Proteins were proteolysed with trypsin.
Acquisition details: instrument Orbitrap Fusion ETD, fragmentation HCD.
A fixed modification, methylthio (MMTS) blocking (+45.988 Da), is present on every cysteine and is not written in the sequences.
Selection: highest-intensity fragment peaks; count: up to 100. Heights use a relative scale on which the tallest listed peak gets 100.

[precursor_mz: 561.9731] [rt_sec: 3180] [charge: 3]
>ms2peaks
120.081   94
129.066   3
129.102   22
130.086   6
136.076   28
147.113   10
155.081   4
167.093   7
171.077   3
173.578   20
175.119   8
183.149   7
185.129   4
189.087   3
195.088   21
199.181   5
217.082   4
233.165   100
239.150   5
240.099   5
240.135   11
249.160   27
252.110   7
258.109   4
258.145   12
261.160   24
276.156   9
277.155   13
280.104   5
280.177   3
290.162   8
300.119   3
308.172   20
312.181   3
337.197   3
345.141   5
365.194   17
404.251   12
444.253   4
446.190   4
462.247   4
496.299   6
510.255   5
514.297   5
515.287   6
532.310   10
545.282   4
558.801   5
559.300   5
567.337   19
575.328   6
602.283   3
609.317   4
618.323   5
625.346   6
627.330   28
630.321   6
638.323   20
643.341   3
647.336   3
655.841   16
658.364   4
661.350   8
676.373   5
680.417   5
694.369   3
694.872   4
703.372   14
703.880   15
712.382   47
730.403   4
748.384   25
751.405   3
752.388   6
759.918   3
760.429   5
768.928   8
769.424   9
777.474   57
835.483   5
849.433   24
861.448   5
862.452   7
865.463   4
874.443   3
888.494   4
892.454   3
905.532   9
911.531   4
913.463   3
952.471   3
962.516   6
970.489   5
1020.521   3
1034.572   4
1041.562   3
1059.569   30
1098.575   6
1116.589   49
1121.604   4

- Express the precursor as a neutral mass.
  With 1.00728 as the proton mass, (m/z − 1.00728) × 3 = 1682.897 Da.

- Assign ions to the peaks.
  120.081 -> imm. F, 129.102 -> y(1)-H2O, 130.086 -> y(1)-NH3, 147.113 -> y(1), 155.081 -> internal-GP, 167.093 -> internal-GH-CO, 171.077 -> internal-TS-H2O, 189.087 -> internal-TS, 195.088 -> internal-GH, 217.082 -> internal-SE, 233.165 -> a(2), 240.099 -> internal-EQ-H2O, 252.110 -> internal-GHG, 258.109 -> internal-EQ, 258.145 -> y(2)-H2O, 261.160 -> b(2), 276.156 -> y(2), 308.172 -> internal-LGH, 345.141 -> internal-SEQ, 365.194 -> internal-LGHG, 404.251 -> y(3), 446.190 -> internal-TSEQ, 514.297 -> y(4)-H2O, 515.287 -> y(4)-NH3, 532.310 -> y(4), 558.801 -> y(10)++, 559.300 -> y(10)++ isotope, 618.323 -> y(11)-H2O++, 625.346 -> b(6), 627.330 -> y(11)++, 643.341 -> y(5)-H2O, 655.841 -> y(12)++, 661.350 -> y(5), 703.372 -> y(13)-H2O++, 703.880 -> y(13)-H2O++ isotope, 712.382 -> y(13)++, 748.384 -> y(6), 759.918 -> y(14)-H2O++, 768.928 -> y(14)++, 769.424 -> y(14)++ isotope, 835.483 -> b(8), 849.433 -> y(7), 962.516 -> y(8), 1041.562 -> y(9)-H2O, 1059.569 -> y(9), 1098.575 -> y(10)-H2O, 1116.589 -> y(10)

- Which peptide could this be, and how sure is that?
  FILGHGPLTSEQKEK [0.99]

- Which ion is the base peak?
  For m/z 233.165, the assignment is a(2): the first 2 residues (FI), charge 1+, minus CO.

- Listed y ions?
  y1, y2, y3, y4, y5, y6, y7, y8, y9, y10, y11, y12, y13 and y14.